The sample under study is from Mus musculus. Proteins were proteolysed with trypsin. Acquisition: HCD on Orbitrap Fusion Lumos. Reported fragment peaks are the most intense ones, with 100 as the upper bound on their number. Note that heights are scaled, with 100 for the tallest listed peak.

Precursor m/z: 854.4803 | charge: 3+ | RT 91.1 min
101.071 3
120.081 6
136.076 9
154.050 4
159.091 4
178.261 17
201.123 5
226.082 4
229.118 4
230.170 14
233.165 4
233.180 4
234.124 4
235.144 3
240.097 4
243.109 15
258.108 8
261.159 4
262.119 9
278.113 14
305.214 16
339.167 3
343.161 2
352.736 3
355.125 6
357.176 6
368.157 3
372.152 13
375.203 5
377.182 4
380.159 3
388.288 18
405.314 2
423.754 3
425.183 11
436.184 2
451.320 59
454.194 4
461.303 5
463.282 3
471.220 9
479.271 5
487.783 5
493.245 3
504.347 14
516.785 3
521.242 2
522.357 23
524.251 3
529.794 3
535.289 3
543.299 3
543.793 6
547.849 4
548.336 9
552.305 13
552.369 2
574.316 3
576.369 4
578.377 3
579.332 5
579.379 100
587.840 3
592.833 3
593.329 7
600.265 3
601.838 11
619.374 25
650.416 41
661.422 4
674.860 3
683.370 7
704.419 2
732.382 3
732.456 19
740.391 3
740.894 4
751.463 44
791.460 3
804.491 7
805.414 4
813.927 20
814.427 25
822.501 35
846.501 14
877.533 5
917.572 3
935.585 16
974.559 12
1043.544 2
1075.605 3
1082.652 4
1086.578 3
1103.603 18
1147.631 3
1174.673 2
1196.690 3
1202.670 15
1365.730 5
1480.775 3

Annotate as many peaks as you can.
y3: 579.38
y1: 451.32
y5: 751.46
y4: 650.42
y6: 822.50
b3: 619.37
b11²⁺ isotope: 814.43
y2: 522.36
b11²⁺: 813.93
b4: 732.46
b7: 1103.60
intact tag: 305.21
y7: 935.59
b8: 1202.67
int. NQ: 243.11
b5: 846.50
int. YN: 278.11
b2: 504.35
b7²⁺: 552.31
int. NQE: 372.15
b6: 974.56
int. YNF: 425.18
b8²⁺: 601.84
int. K(+304.21)D: 548.34
Y immonium: 136.08
int. DINQ: 471.22
int. NF: 262.12
int. QE: 258.11
b9²⁺: 683.37
b8-NH3²⁺: 593.33
y6-H2O: 804.49
F immonium: 120.08
b7-NH3²⁺: 543.79
int. QEV: 357.18
int. NFL: 375.20
b6²⁺: 487.78
b9: 1365.73
b6-NH3²⁺: 479.27
int. DI-CO: 201.12
int. NF-CO: 234.12
int. DI: 229.12
y8: 1082.65
b11-NH3²⁺: 805.41
int. QE-H2O: 240.10
b10²⁺ isotope: 740.89
int. VYN: 377.18
int. FL: 261.16
int. K(+304.21)DI: 661.42
int. FL-CO: 233.17
b10²⁺: 740.39
y9: 1196.69
b8-H2O²⁺: 592.83
y7-H2O: 917.57
a7: 1075.61
Q immonium: 101.07
int. VYNF: 524.25
int. QEV-H2O: 339.17
b9-NH3²⁺: 674.86
b7-H2O²⁺: 543.30
b5²⁺: 423.75
b7-NH3: 1086.58
int. DIN: 343.16
a8: 1174.67

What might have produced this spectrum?
AK(+304.21)DINQEVYNFLATAGAK(+304.21)
P(correct): 98%

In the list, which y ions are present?
y1, y2, y3, y4, y5, y6, y7, y8 and y9.

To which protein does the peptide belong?
Aconitate hydratase, mitochondrial (Aco2, Q99KI0), residues 143 to 160.

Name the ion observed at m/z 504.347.
The peak at m/z 504.347 belongs to b2, i.e. the first 2 residues (AK), charge 1+.